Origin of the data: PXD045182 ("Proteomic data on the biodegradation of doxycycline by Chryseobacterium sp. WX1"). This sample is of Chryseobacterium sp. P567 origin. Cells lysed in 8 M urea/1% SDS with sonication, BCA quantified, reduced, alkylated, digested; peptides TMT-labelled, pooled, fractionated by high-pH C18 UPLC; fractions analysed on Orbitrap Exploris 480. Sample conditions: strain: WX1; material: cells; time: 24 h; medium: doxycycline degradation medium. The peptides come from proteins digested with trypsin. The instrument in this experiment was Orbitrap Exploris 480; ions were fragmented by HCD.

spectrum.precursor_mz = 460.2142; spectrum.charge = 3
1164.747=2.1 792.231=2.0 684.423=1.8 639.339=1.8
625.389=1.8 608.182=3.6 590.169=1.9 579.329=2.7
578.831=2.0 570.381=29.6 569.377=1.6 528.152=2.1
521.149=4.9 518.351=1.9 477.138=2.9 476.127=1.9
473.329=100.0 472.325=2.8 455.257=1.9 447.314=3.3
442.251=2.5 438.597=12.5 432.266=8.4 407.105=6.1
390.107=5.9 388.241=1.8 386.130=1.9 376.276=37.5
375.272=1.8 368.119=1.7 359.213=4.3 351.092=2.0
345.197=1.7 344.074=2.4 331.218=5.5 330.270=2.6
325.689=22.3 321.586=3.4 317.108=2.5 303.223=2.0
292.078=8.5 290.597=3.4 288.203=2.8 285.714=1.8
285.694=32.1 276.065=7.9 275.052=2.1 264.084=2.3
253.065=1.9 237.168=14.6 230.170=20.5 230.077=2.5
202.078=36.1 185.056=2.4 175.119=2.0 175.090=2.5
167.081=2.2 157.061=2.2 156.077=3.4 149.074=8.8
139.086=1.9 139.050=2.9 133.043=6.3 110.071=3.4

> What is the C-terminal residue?
Lysine, i.e. K.

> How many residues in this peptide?
It has 10 residues.

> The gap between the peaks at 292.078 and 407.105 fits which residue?
Peak-to-peak difference 115.027; matches aspartate (D), residue mass 115.027.

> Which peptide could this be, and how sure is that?
MC(cam)DNSSNPPK(tmt)
Match confidence: high

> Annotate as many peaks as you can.
133.043,Imm-C(cam)
230.077,int. DN
230.170,intact tag
237.168,y(2)(2+)
264.084,a(2)
276.065,int. C(cam)D
285.694,y(3)(2+)
292.078,b(2)
317.108,int. DNS
376.276,y(1)
390.107,int. C(cam)DN
407.105,b(3)
473.329,y(2)
477.138,int. C(cam)DNS
521.149,b(4)
570.381,y(3)
590.169,b(5)-H2O
608.182,b(5)
684.423,y(4)
792.231,b(7)-NH3

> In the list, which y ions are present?
y1, y2, y3 and y4.